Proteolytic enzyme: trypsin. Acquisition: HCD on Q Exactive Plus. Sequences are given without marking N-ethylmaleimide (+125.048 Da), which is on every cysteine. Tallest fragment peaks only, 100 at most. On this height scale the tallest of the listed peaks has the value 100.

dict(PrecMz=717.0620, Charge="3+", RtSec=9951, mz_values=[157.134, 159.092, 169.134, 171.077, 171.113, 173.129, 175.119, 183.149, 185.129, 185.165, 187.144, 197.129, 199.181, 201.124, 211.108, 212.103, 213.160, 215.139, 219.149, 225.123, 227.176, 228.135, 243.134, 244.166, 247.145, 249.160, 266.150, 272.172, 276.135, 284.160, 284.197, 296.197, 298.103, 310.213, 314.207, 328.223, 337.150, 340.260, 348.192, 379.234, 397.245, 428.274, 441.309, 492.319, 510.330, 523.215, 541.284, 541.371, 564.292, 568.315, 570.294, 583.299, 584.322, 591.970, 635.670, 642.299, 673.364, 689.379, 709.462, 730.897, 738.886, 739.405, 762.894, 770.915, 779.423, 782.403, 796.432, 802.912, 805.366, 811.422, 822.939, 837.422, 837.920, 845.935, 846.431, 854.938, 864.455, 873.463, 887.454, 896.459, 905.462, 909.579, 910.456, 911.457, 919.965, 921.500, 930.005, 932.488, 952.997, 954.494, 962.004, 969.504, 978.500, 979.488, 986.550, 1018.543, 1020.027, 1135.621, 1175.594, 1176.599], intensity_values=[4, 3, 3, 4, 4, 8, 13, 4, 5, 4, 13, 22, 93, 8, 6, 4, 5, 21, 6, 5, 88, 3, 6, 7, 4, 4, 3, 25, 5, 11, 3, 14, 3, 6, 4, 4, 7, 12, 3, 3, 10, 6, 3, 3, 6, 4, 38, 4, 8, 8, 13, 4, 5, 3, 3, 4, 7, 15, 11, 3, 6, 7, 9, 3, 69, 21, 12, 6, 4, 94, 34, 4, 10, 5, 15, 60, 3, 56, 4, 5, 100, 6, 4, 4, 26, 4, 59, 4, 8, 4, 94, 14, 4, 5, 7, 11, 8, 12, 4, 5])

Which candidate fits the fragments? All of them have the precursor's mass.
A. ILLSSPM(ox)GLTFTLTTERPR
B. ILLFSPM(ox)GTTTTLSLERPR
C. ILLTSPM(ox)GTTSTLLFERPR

C (ILLTSPM(ox)GTTSTLLFERPR). How many b and y ions does each candidate match? 8 for A, 8 for B and 13 for C.

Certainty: 99%
Assignments: 905.462 y16++ | 962.004 y17++ | 811.422 y14++ | 199.181 a2+ | 227.176 b2+ | 779.423 y14-CH4SO++ | 854.938 y15++ | 930.005 y17-CH4SO++ | 873.463 y16-CH4SO++ | 822.939 y15-CH4SO++ | 272.172 y2+ | 689.379 y12++ | 846.431 y15-NH3++ | 175.119 y1+ | 340.260 b3+ | 1018.543 y18++ | 762.894 y13++ | 952.997 y17-H2O++ | 986.550 y18-CH4SO++ | 428.274 y3+ | 310.213 internal-LLT-H2O | 802.912 y14-NH3++ | 510.330 b5-H2O+ | 896.459 y16-H2O++ | 845.935 y15-H2O++ | 328.223 internal-LLT | 730.897 y13-CH4SO++ | 441.309 b4+
Probable co-eluting peptide: ITVFQSCLPNKGPGALEPR, 3+, precursor 718.04. Ions: 215.139 b2+ | 314.207 b3+ | 739.405 y7+ | 796.432 y8+ | 1135.621 y11+